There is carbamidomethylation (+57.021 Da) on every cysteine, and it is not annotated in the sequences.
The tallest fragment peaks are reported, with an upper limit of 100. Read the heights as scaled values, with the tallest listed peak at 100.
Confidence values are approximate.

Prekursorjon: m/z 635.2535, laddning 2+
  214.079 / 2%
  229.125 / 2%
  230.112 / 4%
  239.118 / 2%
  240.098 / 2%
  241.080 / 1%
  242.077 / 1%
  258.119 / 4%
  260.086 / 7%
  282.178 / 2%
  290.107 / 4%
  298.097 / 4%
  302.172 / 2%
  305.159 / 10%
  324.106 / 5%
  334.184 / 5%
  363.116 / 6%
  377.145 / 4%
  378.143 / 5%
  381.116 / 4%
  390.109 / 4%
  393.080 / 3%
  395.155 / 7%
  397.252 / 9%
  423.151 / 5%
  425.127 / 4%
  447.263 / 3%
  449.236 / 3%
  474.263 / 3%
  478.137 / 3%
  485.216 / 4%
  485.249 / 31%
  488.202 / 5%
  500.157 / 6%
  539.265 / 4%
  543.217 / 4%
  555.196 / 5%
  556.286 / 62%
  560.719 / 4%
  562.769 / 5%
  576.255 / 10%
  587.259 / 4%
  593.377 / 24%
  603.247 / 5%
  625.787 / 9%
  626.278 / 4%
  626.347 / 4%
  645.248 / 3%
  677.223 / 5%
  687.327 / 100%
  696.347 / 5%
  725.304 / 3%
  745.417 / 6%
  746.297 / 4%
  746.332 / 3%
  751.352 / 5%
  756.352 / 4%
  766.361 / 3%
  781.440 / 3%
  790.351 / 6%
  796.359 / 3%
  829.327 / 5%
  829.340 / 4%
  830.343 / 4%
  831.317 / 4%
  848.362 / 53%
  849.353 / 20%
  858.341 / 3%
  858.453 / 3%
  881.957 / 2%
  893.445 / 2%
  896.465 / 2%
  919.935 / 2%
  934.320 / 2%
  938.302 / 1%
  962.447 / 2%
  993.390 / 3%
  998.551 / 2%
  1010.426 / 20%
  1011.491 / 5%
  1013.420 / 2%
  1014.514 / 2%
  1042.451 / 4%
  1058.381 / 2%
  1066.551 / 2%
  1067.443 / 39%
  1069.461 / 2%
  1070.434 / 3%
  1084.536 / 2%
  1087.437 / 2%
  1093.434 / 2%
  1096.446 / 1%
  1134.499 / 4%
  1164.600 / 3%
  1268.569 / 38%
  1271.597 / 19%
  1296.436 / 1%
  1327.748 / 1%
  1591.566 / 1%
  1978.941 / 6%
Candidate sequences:
* DSGYCMAYFR, 99%
PTMs: only the fixed ones
Bond coverage: 6 of 9
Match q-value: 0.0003
Source protein: Eppin (Eppin, Q9DA01)
Protein positions: 82-91
Protein's organism: Mus musculus
Neutral mass: 1268.492 Da
Annotation:
b3-H2O: 242.077
b3: 260.086
y2-NH3: 305.159
int. CMA: 363.116
a4: 395.155
b4: 423.151
y3: 485.249
y4-NH3: 539.265
y4: 556.286
y5: 687.327
y7-NH3: 993.390
y7: 1010.426
y8: 1067.443

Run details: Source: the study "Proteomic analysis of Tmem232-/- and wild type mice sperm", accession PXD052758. Organism of origin: Mus musculus. The sample: material: sperm from caudal epididymis; time: 8 weeks old; multiplexed genotypes: Tmem232 knockout and wild type. The digesting enzyme was trypsin. Spectrometer: timsTOF Pro. Where isotope peaks gave a fragment's charge, it was converted to its singly charged m/z.